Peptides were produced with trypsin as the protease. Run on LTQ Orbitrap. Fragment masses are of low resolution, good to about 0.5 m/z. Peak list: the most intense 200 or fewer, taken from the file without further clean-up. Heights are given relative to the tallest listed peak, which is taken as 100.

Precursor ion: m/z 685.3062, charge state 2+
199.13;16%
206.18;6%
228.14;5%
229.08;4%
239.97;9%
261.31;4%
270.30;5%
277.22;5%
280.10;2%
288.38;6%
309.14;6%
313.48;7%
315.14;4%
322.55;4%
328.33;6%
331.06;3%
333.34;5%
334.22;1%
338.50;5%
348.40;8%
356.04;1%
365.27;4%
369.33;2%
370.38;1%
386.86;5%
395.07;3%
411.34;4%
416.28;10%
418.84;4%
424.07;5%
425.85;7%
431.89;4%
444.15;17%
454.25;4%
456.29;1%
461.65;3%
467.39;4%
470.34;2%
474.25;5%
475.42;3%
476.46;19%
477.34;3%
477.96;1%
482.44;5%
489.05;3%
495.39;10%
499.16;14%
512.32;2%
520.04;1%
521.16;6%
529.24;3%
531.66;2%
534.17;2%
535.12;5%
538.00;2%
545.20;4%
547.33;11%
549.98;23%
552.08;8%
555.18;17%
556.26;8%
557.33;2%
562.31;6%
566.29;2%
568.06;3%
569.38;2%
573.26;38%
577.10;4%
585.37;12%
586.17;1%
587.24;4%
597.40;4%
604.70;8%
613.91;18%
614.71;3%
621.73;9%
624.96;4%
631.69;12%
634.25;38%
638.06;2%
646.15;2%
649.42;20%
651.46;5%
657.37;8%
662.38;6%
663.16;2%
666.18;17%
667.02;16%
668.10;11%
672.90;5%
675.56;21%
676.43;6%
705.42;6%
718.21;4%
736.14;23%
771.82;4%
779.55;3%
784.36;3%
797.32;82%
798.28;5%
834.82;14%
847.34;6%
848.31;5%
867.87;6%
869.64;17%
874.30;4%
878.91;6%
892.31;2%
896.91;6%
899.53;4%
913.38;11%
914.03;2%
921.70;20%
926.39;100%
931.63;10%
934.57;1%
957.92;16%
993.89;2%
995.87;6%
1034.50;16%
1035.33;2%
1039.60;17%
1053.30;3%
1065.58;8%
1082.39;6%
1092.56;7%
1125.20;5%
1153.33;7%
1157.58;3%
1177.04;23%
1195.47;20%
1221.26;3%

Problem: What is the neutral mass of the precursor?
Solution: It is 1368.598 Da, since (m/z − 1.00728) × 2 gives that value.

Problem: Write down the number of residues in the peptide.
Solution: A total of 11 residues.

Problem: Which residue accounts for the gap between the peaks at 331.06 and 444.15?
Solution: With a residue mass of 113.08, leucine or isoleucine (L/I) matches the gap of 113.09.

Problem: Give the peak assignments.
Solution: 199.13 [b2-H2O], 331.06 [b3], 416.28 [a4], 444.15 [b4], 474.25 [y4], 555.18 [b5-H2O], 573.26 [b5], 634.25 [y5], 718.21 [b6-H2O], 736.14 [b6], 797.32 [y6], 798.28 [y6 isotope], 926.39 [y7], 1039.60 [y8], 1082.39 [b9], 1195.47 [b10]

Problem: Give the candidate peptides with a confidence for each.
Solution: DTNLEYC(+57.02)DALR
Confidence in the match: 99%
Other contenders: none close

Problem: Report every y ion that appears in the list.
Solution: y4, y5, y6, y7 and y8.

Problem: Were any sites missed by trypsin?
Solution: The peptide contains none.

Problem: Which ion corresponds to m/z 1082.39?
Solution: The m/z 1082.39 peak is b9, meaning the first 9 residues (DTNLEYCDA), charge 1+.